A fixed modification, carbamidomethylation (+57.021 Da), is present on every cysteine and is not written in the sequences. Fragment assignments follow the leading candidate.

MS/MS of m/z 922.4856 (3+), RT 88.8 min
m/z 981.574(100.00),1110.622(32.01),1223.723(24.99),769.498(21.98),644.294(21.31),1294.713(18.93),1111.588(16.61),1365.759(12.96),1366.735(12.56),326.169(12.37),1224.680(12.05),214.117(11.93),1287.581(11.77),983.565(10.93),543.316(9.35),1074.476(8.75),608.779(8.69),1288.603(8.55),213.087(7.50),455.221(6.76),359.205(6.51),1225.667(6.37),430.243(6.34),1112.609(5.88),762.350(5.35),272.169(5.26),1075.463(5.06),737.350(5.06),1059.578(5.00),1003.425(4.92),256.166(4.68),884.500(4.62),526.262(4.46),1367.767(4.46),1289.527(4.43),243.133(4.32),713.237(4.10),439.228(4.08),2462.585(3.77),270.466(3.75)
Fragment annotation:
y2 272.169
y3 359.205
y4 430.243
y5 543.316
y7 769.498
y9 981.574
y10 1110.622
y11 1223.723
y12 1294.713
y13 1365.759
b2 214.117
b7 762.350
b11^2 608.779
b12 1287.581
b12^2 644.294
int. PD 213.087
int. LE 243.133
int. AIA 256.166
int. PDL 326.169
Best match: NVGSM(+15.99)KEPDLEAIAALEPDLIIASPR - 99%
Mass error: +1.2 ppm | Bonds covered: 14 of 25 | Source protein: Iron-compound ABC transporter, iron-compound-binding protein (SP_1872, A0A0H2URK5) | Precursor neutral mass: 2764.435 Da

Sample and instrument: Sample: Streptococcus pneumoniae TIGR4. The study checks for ribosomal protein bL27 and its N-terminal processing in purified 70S ribosomes of Streptococcus pneumoniae. Ribosomes from wild-type TIGR4 are compared with those from a TIGR4 mutant lacking the Prp protease, one run each. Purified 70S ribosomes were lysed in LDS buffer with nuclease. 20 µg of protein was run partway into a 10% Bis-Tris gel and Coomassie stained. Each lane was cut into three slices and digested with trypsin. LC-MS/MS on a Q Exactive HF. Sample details: strain: TIGR4; material: purified 70S ribosome; extract: in-gel trypsin digest, three gel slices. Enzymatic digestion was performed using trypsin. Tandem mass spectra were obtained on Q Exactive HF.